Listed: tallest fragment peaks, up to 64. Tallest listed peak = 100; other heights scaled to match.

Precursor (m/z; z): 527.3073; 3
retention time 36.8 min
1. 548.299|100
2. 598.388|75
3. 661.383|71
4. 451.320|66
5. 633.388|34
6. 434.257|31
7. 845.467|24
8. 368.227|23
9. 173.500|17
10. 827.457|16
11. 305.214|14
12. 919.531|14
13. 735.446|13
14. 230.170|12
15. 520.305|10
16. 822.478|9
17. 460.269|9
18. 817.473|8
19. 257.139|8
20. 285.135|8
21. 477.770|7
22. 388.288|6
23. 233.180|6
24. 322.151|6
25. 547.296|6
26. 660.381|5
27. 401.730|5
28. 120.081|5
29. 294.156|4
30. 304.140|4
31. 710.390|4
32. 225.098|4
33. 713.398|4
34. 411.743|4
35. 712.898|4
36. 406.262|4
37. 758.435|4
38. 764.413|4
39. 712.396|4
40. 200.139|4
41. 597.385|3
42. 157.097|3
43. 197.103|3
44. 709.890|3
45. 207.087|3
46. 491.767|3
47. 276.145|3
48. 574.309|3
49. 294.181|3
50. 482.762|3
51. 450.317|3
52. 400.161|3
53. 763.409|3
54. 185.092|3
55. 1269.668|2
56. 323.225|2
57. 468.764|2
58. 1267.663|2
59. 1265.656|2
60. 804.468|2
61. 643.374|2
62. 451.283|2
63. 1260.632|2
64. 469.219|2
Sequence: [TMTpro]-ENLPSHFK[TMTpro]
Certainty: high
PTMs: a TMTpro tag on the N-terminus and a TMTpro tag on K8; Theoretical neutral mass: 1578.9015 Da; Precursor error: -0.9 ppm; Explained intensity: 82%; Measured neutral mass: 1578.900 Da; Residues whose order the peaks leave open: none
Assigned peaks:
  120.081 imm(F)
  157.097 int. PS-CO
  185.092 int. PS
  197.103 int. SH-CO
  207.087 int. SH-H2O
  225.098 int. SH
  257.139 int. HF-CO
  285.135 int. HF
  304.140 int. PSH-H2O
  305.214 whole tag
  322.151 int. PSH
  368.227 y3 2+
  406.262 a1
  411.743 y4 2+
  434.257 b1
  451.320 y1
  460.269 y5 2+
  469.219 int. PSHF
  482.762 b6-H2O 2+
  491.767 b6 2+
  520.305 a2
  548.299 b2
  598.388 y2
  633.388 a3
  643.374 b3-H2O
  661.383 b3
  735.446 y3
  758.435 b4
  804.468 y4-H2O
  817.473 a5
  822.478 y4
  827.457 b5-H2O
  845.467 b5
  919.531 y5

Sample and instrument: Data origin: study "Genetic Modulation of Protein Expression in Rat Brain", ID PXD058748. The sample material stems from Rattus norvegicus. The proteins were cleaved with trypsin. Data were collected with HCD fragmentation on Orbitrap Fusion.